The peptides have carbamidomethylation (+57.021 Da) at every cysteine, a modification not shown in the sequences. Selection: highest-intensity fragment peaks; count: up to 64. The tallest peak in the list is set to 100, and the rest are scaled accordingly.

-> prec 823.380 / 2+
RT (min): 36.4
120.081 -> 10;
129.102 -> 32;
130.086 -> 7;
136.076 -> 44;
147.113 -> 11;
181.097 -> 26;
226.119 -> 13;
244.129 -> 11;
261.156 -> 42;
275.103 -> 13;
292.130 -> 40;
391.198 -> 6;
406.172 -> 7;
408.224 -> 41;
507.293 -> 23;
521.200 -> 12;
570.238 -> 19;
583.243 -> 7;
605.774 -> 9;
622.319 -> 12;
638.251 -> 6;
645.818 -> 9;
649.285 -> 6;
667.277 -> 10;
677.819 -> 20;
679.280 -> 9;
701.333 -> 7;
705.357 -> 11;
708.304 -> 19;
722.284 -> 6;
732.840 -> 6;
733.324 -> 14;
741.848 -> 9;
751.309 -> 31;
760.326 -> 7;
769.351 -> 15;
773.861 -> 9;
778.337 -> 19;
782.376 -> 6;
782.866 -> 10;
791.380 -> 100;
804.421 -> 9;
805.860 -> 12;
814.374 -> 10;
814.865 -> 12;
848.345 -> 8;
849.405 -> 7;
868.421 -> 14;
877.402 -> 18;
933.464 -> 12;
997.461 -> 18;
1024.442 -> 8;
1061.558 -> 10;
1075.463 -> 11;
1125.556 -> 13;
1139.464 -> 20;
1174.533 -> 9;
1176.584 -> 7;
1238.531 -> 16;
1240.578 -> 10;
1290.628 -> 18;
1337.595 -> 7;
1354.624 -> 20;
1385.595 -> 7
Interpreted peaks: 147.113 -> y1 +K; 261.156 -> y2 +N; 408.224 -> y3 +F; 507.293 -> y4 +V; 622.319 -> y5 +D; 769.351 -> y6 +M(ox); 868.421 -> y7 +V; 997.461 -> y8 +E; 1125.556 -> y9 +K; 1240.578 -> y10 +D; 1354.624 -> y11 +N; 677.819 -> y11^2; 741.848 -> y12^2 +Q; 292.130 -> b2 +YQ; 406.172 -> b3 +N; 521.200 -> b4 +D; 649.285 -> b5 +K; 778.337 -> b6 +E; 877.402 -> b7 +V; 1024.442 -> b8 +M(ox); 1139.464 -> b9 +D; 570.238 -> b9^2; 1238.531 -> b10 +V; 1385.595 -> b11 +F; 129.102 -> y1-H2O; 130.086 -> y1-NH3; 244.129 -> y2-NH3; 391.198 -> y3-NH3; 705.357 -> y6-CH4SO; 804.421 -> y7-CH4SO; 933.464 -> y8-CH4SO; 1061.558 -> y9-CH4SO; 1176.584 -> y10-CH4SO; 1290.628 -> y11-CH4SO; 1337.595 -> y11-NH3; 645.818 -> y11-CH4SO^2; 732.840 -> y12-H2O^2; 275.103 -> b2-NH3; 760.326 -> b6-H2O; 1075.463 -> b9-CH4SO; 1174.533 -> b10-CH4SO; 849.405 -> a7; 791.380 -> parent-CH4SO^2; 814.374 -> parent-H2O^2; 814.865 -> parent-NH3^2; 120.081 -> imm F; 136.076 -> imm Y
Shortlist:
* YQNDKEVM(ox)DVFNK 0.99
Modified residues: oxidation on M8 | Chemical formula: C71H108N18O25S | Intensity explained: 80% | Backbone bonds with an ion: 12 of 12 | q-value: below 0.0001 | Neutral mass: 1644.745 Da | Residues whose order the peaks leave open: none

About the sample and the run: Sample: Lathyrus oleraceus. Recorded for this sample: material: chloroplast membrane fraction; extract: sucrose gradient membrane fraction, in-gel tryptic digest. enzyme=trypsin. MS used: Orbitrap Eclipse.